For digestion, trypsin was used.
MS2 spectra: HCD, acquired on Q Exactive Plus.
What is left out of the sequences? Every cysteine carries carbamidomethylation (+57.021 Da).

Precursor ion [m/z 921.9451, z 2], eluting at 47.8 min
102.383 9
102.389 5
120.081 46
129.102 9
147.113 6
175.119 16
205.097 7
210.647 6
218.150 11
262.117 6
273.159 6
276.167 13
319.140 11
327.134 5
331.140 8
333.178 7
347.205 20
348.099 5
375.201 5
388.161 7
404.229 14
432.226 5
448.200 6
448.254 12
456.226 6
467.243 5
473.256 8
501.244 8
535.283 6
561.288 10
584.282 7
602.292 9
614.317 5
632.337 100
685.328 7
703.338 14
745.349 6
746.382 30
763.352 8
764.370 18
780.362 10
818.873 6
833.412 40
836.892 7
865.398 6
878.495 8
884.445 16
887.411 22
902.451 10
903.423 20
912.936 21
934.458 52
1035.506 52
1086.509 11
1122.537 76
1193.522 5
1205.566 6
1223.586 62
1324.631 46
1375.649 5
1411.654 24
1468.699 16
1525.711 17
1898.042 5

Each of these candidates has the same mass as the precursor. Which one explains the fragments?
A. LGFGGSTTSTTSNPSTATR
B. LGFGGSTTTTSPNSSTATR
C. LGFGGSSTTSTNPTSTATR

A, that is, LGFGGSTTSTTSNPSTATR. A count of matched b and y ions gives 21 for A, 17 for B and 15 for C.

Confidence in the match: 0.99
Interpreted peaks: 120.081 = imm. F, 175.119 = y1+, 205.097 = int GF, 262.117 = int GFG, 276.167 = y2+, 319.140 = int GFGG, 347.205 = y3+, 375.201 = b4+, 404.229 = a5+, 432.226 = b5+, 448.254 = y4+, 501.244 = b6-H2O+, 535.283 = y5+, 602.292 = b7-H2O+, 632.337 = y6+, 703.338 = b8-H2O+, 746.382 = y7+, 763.352 = y16++, 833.412 = y8+, 836.892 = y17++, 865.398 = y18++, 912.936 = precursor-H2O++, 934.458 = y9+, 1035.506 = y10+, 1122.537 = y11+, 1205.566 = y12-H2O+, 1223.586 = y12+, 1324.631 = y13+, 1411.654 = y14+, 1468.699 = y15+, 1525.711 = y16+